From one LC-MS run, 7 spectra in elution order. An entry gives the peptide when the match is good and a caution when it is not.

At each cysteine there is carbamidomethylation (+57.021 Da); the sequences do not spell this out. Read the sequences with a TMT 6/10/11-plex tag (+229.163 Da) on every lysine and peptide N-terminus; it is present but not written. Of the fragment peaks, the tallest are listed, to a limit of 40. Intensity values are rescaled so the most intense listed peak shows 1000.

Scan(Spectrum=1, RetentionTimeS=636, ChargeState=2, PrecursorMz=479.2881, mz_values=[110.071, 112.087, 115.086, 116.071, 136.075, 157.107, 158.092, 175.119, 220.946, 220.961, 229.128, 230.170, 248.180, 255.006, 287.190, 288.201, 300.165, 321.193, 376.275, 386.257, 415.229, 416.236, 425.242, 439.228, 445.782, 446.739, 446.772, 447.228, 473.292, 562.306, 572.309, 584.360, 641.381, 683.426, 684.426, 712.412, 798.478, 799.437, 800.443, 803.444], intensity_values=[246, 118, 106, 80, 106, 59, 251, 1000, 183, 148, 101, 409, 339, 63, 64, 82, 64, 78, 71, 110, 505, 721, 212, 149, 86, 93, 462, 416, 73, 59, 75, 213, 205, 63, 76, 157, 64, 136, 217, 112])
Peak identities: 175.119 y1 +R, 572.309 y6, 287.190 b1 +G, 386.257 b2 +V, 473.292 b3 +S, 641.381 b5 +PA, 712.412 b6 +A, 157.107 y1-H2O, 158.092 y1-NH3, 229.128 y2-NH3, 300.165 y3-NH3, 112.087 imm(R-NH3), 230.170 whole tag
Possible sequences:
#1 GVSPAAAR: almost certain, 98%

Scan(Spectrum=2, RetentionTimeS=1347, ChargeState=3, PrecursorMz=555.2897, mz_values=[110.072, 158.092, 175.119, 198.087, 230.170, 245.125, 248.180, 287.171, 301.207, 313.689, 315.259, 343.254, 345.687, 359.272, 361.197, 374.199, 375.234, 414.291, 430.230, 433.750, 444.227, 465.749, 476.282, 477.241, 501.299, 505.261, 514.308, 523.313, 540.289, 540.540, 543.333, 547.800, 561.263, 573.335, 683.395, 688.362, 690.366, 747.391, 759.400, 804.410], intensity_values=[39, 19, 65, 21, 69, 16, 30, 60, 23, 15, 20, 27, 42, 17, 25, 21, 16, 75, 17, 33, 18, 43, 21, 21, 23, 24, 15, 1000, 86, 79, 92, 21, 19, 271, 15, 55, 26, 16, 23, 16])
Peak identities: 175.119 y1 +R, 375.234 y3 +SI, 476.282 y4 +T, 573.335 y5 +P, 287.171 y5 2+, 688.362 y6 +D, 759.400 y7 +A, 561.263 y11 2+, 301.207 b1 +A, 414.291 b2 +I, 543.333 b3 +E, 690.366 b4 +M(ox), 747.391 b5 +G, 804.410 b6 +G, 158.092 y1-NH3, 683.395 b5-CH4SO, 230.170 whole tag
Possible sequences:
#1 AIEM(ox)GGTADPTSIR: almost certain, 99%

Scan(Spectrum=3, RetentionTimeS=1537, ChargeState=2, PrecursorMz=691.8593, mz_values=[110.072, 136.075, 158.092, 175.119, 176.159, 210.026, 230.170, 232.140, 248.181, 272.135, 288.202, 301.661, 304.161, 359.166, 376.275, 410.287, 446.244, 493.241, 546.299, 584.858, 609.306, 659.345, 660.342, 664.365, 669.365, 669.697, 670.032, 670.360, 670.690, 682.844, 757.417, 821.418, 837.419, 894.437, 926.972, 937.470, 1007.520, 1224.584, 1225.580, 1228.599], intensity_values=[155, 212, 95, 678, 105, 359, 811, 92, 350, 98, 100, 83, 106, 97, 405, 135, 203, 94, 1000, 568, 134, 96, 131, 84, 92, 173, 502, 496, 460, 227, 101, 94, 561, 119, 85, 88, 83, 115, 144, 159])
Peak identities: 175.119 y1 +R, 546.299 y5, 937.470 y8 +YID, 446.244 b2 +SE, 609.306 b3 +Y, 837.419 b5 +ID, 894.437 b6 +G, 1007.520 b7 +L, 158.092 y1-NH3, 272.135 y2-NH3, 359.166 y3-NH3, 682.844 precursor-H2O 2+, 136.075 imm(Y), 230.170 whole tag
Possible sequences:
#1 SEYIDGLSNR: almost certain, 99%

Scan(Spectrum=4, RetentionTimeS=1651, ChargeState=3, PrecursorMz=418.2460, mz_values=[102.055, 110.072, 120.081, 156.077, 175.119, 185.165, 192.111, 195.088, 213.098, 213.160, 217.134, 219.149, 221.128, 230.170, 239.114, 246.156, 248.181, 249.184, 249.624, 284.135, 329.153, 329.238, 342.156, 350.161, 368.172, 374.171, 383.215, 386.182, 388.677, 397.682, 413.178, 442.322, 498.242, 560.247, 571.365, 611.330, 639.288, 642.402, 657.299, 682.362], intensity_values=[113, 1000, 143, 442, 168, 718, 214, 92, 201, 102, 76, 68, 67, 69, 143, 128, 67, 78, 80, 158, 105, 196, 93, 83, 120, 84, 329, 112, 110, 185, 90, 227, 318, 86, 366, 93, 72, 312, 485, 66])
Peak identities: 175.119 y1 +R, 383.215 y3 +AH, 192.111 y3 2+, 682.362 y6 +VAE, 571.365 b3 +DIL, 102.055 imm(E), 110.072 imm(H), 230.170 whole tag
Possible sequences:
#1 DILVAEAHR: more likely than not, 65%
#2 another sequence or form: less likely, 35%

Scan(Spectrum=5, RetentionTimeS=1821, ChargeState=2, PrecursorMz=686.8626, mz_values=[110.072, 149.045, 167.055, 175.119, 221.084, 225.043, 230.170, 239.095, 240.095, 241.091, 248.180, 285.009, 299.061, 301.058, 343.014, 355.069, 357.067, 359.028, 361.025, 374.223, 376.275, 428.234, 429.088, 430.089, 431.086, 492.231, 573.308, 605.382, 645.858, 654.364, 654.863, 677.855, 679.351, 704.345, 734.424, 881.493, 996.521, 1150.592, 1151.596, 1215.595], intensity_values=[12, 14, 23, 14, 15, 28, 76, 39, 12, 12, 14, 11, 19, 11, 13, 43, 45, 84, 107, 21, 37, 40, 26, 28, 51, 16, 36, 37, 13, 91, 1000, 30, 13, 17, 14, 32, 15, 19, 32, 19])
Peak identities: 376.275 y1 +K, 605.382 y4 +GAT, 734.424 y5 +E, 881.493 y6 +F, 996.521 y7 +D, 492.231 b2 +M(ox)D, 428.234 b2-CH4SO, 704.345 b4-CH4SO, 654.863 precursor-CH4SO 2+, 677.855 precursor-H2O 2+, 230.170 whole tag
Possible sequences:
#1 M(ox)DFEGATK: highly likely, 90%

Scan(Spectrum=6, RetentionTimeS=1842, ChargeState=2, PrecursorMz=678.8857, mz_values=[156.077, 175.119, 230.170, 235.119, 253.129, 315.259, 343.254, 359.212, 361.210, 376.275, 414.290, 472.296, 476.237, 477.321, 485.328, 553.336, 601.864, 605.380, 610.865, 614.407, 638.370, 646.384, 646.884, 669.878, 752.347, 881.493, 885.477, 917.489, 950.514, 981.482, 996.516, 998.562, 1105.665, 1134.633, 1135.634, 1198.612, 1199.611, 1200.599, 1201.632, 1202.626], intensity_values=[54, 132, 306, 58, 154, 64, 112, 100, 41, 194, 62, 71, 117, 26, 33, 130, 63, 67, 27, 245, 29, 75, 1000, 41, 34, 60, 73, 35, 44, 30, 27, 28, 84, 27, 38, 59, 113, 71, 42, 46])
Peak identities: 175.119 y1 +R, 885.477 y8, 998.562 y9 +L, 359.212 b1 +E, 472.296 b2 +L, 669.878 precursor-H2O 2+, 230.170 whole tag
Possible sequences:
#1 ELPQTVIGDR: highly likely, 90%
Probably mixed in: MDFEGATK (2+, m/z 678.87): 376.275 y1, 476.237 b2, 477.321 y2, 605.380 y4, 752.347 b4, 881.493 y6, 996.516 y7

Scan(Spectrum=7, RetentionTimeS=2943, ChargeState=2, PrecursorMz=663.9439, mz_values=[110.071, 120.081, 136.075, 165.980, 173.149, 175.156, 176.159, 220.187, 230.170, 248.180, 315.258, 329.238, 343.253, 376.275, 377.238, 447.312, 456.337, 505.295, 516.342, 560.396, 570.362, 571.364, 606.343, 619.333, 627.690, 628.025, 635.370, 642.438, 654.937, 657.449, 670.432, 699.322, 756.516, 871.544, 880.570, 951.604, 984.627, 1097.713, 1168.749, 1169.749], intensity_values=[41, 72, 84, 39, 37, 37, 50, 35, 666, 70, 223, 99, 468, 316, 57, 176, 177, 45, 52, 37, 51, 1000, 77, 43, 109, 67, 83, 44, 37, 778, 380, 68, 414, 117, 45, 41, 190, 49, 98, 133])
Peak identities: 376.275 y1 +K, 447.312 y2 +A, 560.396 y3 +L, 657.449 y4 +P, 756.516 y5 +V, 871.544 y6 +D, 984.627 y7 +L, 343.253 b1 +I, 456.337 b2 +L, 571.364 b3 +D, 670.432 b4 +V, 880.570 b6 +PL, 951.604 b7 +A, 315.258 a1, 642.438 a4, 654.937 precursor-H2O 2+, 230.170 whole tag
Possible sequences:
#1 ILDVPLAK: almost certain, 99%

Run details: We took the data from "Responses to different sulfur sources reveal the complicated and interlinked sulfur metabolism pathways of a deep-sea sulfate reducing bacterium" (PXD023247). Taxon: Oceanidesulfovibrio marinus. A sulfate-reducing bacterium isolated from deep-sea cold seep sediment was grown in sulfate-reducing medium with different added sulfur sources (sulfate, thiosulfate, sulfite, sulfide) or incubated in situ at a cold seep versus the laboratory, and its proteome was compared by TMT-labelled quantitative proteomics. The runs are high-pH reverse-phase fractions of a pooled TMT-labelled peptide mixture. Conditions of this sample: run type: fraction series; strain: CS1; material: cells. Enzyme: trypsin. Precursors were fragmented using HCD; instrument: Q Exactive Plus.